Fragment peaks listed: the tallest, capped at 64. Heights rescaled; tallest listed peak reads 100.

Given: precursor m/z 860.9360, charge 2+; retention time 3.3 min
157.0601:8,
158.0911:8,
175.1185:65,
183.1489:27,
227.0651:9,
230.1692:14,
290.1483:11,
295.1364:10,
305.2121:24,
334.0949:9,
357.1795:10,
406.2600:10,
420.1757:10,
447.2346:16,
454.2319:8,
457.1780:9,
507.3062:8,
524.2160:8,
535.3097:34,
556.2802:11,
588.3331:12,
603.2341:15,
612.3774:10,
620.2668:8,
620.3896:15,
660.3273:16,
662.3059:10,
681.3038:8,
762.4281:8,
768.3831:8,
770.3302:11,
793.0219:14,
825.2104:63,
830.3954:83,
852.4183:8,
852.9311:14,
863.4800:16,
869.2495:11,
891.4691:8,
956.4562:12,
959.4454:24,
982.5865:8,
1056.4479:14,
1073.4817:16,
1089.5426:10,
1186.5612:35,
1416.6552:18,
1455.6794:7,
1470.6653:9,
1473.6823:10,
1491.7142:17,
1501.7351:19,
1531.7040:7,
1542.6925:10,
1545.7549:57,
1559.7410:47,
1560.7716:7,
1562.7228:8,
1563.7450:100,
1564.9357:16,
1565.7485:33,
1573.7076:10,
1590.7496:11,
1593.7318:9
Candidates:
1. (+304.21)-TELNEPLSNEDR (confidence 99%)
Formula: C65[13C]7H118N18[15N]2O28
Precursor mass error: -1.5 ppm
Neutral mass: 1719.857 Da
Cleavage: one end was not made by the enzyme
Order not fixed by the main ion series: P6-L7, S8-E10
Peak labels: y1 (175.1185), y2 (290.1483), y5 (620.2668), y7 (830.3954), y8 (959.4454), y9 (1073.4817), y10 (1186.5612), b1 (406.2600), b2 (535.3097), b4 (762.4281), b5 (891.4691), y1-NH3 (158.0911), y5-NH3 (603.2341), y9-NH3 (1056.4479), a2 (507.3062), a3 (620.3896), a5 (863.4800), precursor-NH3²⁺ (852.4183), whole tag (305.2121)

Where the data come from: The sample analysed here came from Homo sapiens. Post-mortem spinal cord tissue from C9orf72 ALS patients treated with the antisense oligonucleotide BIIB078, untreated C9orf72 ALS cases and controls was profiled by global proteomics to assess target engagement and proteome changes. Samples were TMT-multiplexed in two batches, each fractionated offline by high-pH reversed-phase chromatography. Conditions of this sample: run type: fraction series; material: spinal cord tissue; extract: high-pH reversed-phase peptide fraction; fraction: 28. Digested with trypsin. Fragmentation: HCD; instrument: Orbitrap Astral.